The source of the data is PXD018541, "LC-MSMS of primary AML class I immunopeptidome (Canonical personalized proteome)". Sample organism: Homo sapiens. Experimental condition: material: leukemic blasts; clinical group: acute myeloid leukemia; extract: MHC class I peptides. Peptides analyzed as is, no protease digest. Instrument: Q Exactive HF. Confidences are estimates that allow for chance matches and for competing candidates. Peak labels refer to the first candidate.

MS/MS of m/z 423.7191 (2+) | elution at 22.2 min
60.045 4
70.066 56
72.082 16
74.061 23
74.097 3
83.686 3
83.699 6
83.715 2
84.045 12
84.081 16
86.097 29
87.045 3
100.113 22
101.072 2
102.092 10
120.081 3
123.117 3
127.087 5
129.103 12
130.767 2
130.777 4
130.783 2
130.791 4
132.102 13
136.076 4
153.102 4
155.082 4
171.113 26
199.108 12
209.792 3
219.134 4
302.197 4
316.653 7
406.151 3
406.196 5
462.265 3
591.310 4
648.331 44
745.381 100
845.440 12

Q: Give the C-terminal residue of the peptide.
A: Leucine or isoleucine, i.e. L/I.

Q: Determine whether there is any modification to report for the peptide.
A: No modification to report.

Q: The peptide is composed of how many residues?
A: Residues: 8.

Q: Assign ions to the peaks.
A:
  60.045 imm. S
  70.066 imm. P
  74.061 a(1)+
  84.045 imm. E-H2O
  86.097 imm. L/I
  127.087 int PG-CO
  132.102 y(1)+
  155.082 int PG
  171.113 a(2)+
  199.108 b(2)+
  219.134 y(2)+
  462.265 y(4)+
  591.310 y(5)+
  648.331 y(6)+
  745.381 y(7)+

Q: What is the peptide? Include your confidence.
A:
1. TPGERSSL [confident]